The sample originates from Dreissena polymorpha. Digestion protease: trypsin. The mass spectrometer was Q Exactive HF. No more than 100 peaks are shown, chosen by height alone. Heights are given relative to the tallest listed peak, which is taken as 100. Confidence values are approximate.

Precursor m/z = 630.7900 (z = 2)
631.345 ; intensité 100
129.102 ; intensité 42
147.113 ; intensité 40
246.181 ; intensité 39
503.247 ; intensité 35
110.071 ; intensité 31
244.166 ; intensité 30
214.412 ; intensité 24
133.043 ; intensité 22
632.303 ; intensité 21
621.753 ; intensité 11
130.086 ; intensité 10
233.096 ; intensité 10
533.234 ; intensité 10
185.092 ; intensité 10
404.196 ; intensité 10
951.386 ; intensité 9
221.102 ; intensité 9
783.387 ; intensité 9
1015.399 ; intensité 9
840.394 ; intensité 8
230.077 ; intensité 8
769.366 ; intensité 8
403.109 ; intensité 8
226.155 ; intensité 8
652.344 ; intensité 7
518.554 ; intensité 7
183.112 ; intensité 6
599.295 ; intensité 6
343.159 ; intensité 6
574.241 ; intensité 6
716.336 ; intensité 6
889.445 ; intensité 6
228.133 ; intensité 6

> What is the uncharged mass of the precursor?
The calculation (m/z − 1.00728) × 2 returns 1259.565 Da.

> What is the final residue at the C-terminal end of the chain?
That is lysine (K).

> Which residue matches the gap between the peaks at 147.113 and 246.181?
A difference of 99.068 is observed; it matches valine (V), residue mass 99.068.

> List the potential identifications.
INDAMHAM(ox)DVK
Match probability: 0.95

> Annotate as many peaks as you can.
129.102 = y1-H2O, 147.113 = y1, 246.181 = y2, 110.071 = immonium H, 130.086 = y1-NH3, 1015.399 = b9, 343.159 = b3, 574.241 = y10++, 716.336 = y6, 228.133 = b2

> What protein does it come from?
C1q domain-containing protein (DPMN_192709, A0A9D4BFD0), residues 75 to 85.

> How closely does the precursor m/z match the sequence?
Against the calculated m/z of 630.7892, the error is +1.3 ppm.

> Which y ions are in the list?
y1, y2, y6 and y10.